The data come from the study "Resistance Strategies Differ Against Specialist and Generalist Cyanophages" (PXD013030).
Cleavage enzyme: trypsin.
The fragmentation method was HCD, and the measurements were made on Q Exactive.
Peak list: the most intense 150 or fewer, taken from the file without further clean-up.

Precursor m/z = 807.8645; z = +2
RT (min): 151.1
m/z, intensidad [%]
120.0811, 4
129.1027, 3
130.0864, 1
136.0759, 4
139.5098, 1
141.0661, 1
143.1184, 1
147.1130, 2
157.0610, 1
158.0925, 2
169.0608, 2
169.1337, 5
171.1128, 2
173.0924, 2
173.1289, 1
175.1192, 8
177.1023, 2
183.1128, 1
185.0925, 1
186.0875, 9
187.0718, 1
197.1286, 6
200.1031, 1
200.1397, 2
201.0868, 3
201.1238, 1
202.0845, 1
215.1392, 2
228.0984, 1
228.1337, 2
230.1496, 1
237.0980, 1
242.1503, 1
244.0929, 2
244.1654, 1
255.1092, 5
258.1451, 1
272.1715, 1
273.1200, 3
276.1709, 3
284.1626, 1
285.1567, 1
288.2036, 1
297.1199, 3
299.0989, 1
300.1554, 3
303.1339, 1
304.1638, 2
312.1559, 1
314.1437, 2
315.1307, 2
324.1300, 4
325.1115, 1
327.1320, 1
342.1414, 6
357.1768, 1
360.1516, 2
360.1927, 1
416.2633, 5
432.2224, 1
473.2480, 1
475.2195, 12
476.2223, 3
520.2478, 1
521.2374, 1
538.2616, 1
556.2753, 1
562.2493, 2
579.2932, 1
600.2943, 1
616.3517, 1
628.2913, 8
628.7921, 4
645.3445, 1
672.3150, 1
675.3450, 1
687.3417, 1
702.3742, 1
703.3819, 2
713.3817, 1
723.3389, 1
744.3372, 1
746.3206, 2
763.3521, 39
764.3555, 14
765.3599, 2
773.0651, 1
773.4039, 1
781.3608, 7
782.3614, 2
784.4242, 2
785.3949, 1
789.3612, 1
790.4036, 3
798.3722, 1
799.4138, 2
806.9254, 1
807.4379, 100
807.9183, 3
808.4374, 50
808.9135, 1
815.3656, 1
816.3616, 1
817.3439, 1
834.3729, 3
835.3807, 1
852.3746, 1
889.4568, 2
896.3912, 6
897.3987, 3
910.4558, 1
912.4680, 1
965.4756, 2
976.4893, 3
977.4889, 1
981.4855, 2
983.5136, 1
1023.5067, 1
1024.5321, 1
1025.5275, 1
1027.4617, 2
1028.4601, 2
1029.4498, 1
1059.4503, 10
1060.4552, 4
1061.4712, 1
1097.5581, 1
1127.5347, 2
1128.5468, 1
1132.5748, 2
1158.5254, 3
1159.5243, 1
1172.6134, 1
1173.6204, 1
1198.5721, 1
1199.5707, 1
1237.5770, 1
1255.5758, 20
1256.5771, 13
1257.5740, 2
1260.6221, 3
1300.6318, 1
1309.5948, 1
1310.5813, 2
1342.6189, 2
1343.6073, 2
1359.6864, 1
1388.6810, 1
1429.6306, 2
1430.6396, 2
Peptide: ANSSPVYDW(ox)FQER (prob. 0.90)
Mods: oxidation on W9
Calculated mass: 1613.7110 Da
Precursor error: +2.1 ppm
Bond coverage: 11 of 12
Fragment matches:
763.3521  y(5)-H2O
1255.5758  y(9)
764.3555  y(5)-H2O 13C
1256.5771  y(9) 13C
475.2195  PVYD internal
1059.4503  y(7)
186.0875  b(2)
175.1192  y(1)
628.2913  y(9)++
781.3608  y(5)
896.3912  y(6)
197.1286  PV internal
342.1414  b(4)-H2O
169.1337  PV-CO internal
255.1092  b(3)-H2O
1060.4552  y(7) 13C
120.0811  immonium F
136.0759  immonium Y
628.7921  y(9)++ 13C
834.3729  b(8)
273.1200  b(3)
476.2223  PVYD internal 13C
897.3987  y(6) 13C
1158.5254  y(8)
169.0608  b(2)-NH3
1342.6189  y(10)
782.3614  y(5) 13C
1257.5740  y(9) 13C2
1429.6306  y(11)
304.1638  y(2)
765.3599  y(5)-H2O 13C2
360.1516  b(4)
158.0925  a(2)
1430.6396  y(11) 13C
1159.5243  y(8) 13C
538.2616  b(6)-H2O
817.3439  b(8)-NH3
579.2932  y(4)
835.3807  b(8) 13C
432.2224  y(3)
284.1626  SPV internal
360.1927  PVY internal
556.2753  b(6)
185.0925  SP internal
202.0845  NS internal
816.3616  b(8)-H2O
1237.5770  y(9)-H2O